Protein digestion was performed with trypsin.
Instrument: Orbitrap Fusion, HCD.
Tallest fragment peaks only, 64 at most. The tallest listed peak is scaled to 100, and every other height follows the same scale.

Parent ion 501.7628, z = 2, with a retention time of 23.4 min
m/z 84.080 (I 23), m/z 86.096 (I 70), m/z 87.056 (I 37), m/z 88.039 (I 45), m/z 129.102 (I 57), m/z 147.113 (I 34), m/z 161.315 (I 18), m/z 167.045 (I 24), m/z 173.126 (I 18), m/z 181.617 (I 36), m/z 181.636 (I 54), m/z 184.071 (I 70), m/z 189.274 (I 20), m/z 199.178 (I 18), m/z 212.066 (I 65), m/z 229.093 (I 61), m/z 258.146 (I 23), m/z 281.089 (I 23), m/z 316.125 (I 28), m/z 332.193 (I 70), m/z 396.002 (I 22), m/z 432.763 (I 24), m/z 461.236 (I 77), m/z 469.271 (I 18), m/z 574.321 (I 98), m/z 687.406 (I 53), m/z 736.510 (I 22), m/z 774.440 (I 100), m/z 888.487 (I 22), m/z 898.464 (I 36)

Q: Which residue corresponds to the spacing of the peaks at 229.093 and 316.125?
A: A difference of 87.032 is observed; it matches serine (S), residue mass 87.032.

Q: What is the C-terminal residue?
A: Lysine, written K.

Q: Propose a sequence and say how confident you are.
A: NNSLLEGQK
Reliability: 99%
Competing matches: n/a

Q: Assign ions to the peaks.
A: 774.440 (y_7) | 574.321 (y_5) | 461.236 (y_4) | 86.096 (Imm-L/I) | 332.193 (y_3) | 212.066 (b_2-NH3) | 229.093 (b_2) | 129.102 (y_1-H2O) | 687.406 (y_6) | 87.056 (a_1) | 147.113 (y_1) | 316.125 (b_3) | 84.080 (Imm-K-NH3) | 258.146 (y_2-NH3) | 888.487 (y_8)